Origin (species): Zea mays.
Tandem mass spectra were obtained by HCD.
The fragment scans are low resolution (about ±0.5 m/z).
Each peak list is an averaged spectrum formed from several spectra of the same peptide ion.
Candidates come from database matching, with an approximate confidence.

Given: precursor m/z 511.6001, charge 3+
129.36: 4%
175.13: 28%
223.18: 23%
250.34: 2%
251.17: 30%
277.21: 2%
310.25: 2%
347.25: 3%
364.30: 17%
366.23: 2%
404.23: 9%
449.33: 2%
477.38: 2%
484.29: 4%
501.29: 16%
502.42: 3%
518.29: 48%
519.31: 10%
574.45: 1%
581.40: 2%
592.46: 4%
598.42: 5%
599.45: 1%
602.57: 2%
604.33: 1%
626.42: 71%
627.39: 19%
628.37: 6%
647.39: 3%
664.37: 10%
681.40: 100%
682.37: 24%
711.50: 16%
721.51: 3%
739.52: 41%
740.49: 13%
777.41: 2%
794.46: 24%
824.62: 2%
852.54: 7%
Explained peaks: 175.13 y1; 404.23 y3; 518.29 y4; 681.40 y5; 794.46 y6; 251.17 b2; 364.30 b3; 626.42 b5; 739.52 b6; 852.54 b7; 501.29 y4-NH3; 664.37 y5-NH3; 777.41 y6-NH3; 721.51 b6-H2O; 223.18 a2; 598.42 a5; 711.50 a6; 502.42 y4-NH3 isotope; 519.31 y4 isotope; 627.39 b5 isotope; 682.37 y5 isotope; 740.49 b6 isotope
First choice: HIIFDILYNNDR [very high]
PTMs: none